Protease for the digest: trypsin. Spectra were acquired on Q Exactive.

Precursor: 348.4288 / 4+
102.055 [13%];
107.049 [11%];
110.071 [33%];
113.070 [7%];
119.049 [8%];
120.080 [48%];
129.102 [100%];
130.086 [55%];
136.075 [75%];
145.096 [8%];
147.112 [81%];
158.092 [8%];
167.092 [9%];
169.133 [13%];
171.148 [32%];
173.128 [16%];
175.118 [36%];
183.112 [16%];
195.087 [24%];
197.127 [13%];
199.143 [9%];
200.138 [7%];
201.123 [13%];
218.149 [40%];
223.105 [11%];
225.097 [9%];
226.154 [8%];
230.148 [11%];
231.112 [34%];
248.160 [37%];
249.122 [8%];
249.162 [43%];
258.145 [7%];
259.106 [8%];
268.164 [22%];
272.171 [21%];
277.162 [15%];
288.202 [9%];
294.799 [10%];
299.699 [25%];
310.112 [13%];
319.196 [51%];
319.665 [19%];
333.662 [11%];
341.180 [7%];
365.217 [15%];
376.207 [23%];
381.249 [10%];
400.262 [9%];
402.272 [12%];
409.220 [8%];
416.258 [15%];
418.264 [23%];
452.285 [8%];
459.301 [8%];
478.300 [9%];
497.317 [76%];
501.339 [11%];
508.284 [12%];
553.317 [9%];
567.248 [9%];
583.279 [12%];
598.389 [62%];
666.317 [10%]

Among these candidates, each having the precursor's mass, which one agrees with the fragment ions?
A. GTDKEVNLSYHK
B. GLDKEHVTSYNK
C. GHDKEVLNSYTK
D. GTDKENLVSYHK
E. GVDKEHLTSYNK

GHDKEVLNSYTK, candidate C. Tally of matched b and y ions: 1 for A, 1 for B, 7 for C, 1 for D and 3 for E.

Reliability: 99%
What each peak is: y1 (147.112); y2 (248.160); b2 (195.087); b3 (310.112); b5 (567.248); b6 (666.317); b6++ (333.662); y1-H2O (129.102); y1-NH3 (130.086); y2-H2O (230.148); a2 (167.092); E immonium (102.055); H immonium (110.071); Y immonium (136.075)